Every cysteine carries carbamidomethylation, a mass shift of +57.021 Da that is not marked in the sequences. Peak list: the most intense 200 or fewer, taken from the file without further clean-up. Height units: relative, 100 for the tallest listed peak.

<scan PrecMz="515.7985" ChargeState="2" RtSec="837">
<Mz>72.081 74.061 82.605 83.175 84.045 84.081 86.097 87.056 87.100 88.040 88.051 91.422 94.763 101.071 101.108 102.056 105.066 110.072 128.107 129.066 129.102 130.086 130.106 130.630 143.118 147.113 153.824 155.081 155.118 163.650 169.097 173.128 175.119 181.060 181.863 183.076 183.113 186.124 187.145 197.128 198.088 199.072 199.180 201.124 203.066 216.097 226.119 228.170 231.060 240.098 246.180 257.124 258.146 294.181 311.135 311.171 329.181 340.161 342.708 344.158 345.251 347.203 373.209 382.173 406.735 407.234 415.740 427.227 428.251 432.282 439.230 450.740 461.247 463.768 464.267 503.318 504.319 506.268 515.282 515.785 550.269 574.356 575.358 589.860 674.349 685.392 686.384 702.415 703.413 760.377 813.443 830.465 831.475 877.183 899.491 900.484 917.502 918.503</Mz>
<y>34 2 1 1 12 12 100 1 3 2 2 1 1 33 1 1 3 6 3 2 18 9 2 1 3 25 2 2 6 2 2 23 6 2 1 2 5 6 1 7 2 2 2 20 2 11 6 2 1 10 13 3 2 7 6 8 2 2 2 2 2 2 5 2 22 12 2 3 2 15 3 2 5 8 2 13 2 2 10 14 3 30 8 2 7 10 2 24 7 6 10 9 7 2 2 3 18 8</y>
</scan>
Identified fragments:
- 147.113: y1 +K
- 246.180: y2 +V
- 345.251: y3 +V
- 432.282: y4 +S
- 503.318: y5 +A
- 574.356: y6 +A
- 702.415: y7 +Q
- 830.465: y8 +Q
- 415.740: y8^2
- 917.502: y9 +S
- 201.124: b2 +LS
- 329.181: b3 +Q
- 129.102: y1-18
- 130.086: y1-17
- 228.170: y2-18
- 685.392: y7-17
- 342.708: y7-18^2
- 813.443: y8-17
- 406.735: y8-18^2
- 899.491: y9-18
- 900.484: y9-17
- 450.740: y9-17^2
- 183.113: b2-18
- 311.171: b3-18
- 439.230: b4-18
- 173.128: a2
- 198.088: internal SQ-18
- 216.097: internal SQ
- 257.124: internal QQ
- 258.146: internal ASV
- 344.158: internal SQQ
- 72.081: imm. V
- 84.045: imm. Q-17
- 84.081: imm. K-17
- 86.097: imm. L/I
- 101.071: imm. Q
- 101.108: imm. K
- 87.100: imm. L/I 13C
- 130.106: y1-18 13C
- 407.234: y8-18^2 13C
- 504.319: y5 13C
- 575.358: y6 13C
- 703.413: y7 13C
- 831.475: y8 13C
- 918.503: y9 13C
Candidates: {"LSQQAASVVK": "99%"}
Modified residues: none | Elemental formula: C44H79N13O15 | Calculated mass: 1029.5819 Da | Intensity explained: 75% | Protein's organism: Homo sapiens | Measured neutral mass: 1029.582 Da | Order not shown by the fragments: none

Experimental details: The sample derives from Homo sapiens. Fragmentation by HCD.